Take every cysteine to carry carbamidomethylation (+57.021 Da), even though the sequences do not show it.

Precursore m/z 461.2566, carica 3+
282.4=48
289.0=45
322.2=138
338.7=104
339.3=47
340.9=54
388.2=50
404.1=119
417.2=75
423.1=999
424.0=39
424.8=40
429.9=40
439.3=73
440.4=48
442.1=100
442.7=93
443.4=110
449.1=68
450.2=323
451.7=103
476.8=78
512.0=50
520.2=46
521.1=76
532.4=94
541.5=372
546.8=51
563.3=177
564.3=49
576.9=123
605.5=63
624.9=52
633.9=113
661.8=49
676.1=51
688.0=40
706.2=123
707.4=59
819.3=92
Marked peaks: y2 322.2 | y3 450.2 | y4 563.3 | y5++ 338.7 | y7++ 476.8 | y8++ 541.5 | y9++ 605.5 | y9+++ 404.1 | y10++ 633.9 | y10+++ 423.1 | b5++ 289.0 | b6 706.2 | b7 819.3 | y8-H2O++ 532.4 | y4 M+1 564.3
Possible identities:
- DGKEFEILKFR (0.99)
Mods: none
Formula: C64H100N16O18
Theoretical neutral mass: 1380.7402 Da
Intensity explained: 65%
Cleavages seen: 9 of 10
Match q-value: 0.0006
Protein: Exopolysaccharide biosynthesis polyprenyl glycosylphosphotransferase (C8U37_106172, A0A2T5IMJ7)
Taxon: Trichococcus patagoniensis

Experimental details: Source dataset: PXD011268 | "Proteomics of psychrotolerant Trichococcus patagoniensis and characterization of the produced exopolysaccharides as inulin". Biological source: Trichococcus patagoniensis. Recorded for this sample: strain: DSM 18806T; material: cells; treatment: growth at 0 °C; extract: French press lysate, in-gel tryptic digest; fraction: gel slice c. The protein sample was treated with trypsin for digestion. Fragmentation by CID; spectra measured on LTQ Orbitrap. Expect fragment mass errors of up to 0.5 m/z.